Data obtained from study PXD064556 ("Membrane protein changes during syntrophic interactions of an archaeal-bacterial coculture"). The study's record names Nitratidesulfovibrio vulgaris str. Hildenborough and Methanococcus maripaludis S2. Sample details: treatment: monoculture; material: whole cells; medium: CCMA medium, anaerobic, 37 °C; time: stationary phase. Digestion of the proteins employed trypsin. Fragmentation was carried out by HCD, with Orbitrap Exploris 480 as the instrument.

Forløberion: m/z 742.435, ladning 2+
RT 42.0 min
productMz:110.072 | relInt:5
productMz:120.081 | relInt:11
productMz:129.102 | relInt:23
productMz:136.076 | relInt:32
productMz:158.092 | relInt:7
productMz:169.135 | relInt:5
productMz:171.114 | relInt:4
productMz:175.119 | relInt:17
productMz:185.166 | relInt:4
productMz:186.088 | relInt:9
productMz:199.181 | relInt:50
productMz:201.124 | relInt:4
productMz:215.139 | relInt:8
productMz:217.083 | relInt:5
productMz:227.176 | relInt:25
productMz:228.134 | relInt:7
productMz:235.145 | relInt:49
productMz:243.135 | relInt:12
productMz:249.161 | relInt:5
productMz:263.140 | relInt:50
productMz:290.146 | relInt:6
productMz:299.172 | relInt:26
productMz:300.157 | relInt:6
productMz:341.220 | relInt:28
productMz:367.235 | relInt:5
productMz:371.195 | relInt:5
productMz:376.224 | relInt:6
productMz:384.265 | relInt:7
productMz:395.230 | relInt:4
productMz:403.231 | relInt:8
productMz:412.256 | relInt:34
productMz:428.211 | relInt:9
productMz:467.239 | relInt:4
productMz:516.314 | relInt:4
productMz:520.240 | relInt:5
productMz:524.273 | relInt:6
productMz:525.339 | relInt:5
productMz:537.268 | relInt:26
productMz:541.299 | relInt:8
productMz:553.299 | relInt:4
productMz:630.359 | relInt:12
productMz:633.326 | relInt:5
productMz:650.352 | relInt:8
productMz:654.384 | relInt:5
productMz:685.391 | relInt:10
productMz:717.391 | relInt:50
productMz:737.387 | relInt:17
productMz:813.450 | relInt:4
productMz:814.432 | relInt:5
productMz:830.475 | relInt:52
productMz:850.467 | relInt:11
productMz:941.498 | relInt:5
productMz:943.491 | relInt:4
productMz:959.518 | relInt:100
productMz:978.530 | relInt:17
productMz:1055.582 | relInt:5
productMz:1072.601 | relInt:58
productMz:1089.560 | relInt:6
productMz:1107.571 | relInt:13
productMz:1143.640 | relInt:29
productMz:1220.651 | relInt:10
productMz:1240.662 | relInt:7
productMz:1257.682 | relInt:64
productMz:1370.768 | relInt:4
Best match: IINALEISNILDR [0.45]; alternatively IINALELSNLLDR [0.45]
The sequence fits with Ile and with Leu.
Peak identities, assuming the first: 158.092 y1-NH3 | 175.119 y1 | 186.088 internal NA | 199.181 a2 | 201.124 internal IS | 215.139 internal LE-CO | 227.176 b2 | 228.134 internal IN | 243.135 internal LE | 290.146 y2 | 299.172 internal INA | 341.220 b3 | 395.230 b4-NH3 | 403.231 y3 | 412.256 b4 | 428.211 internal NALE | 516.314 y4 | 525.339 b5 | 630.359 y5 | 654.384 b6 | 717.391 y6 | 813.450 y7-NH3 | 830.475 y7 | 959.518 y8 | 1055.582 y9-NH3 | 1072.601 y9 | 1143.640 y10 | 1240.662 y11-NH3 | 1257.682 y11 | 1370.768 y12
Likely interfering peptide: YVIEGALSIKDQF, 2+, precursor 741.90. Ions: 263.140 b2 | 376.224 b3 | 537.268 y4 | 633.326 b6 | 650.352 y5 | 737.387 y6 | 850.467 y7 | 978.530 y9 | 1107.571 y10 | 1220.651 y11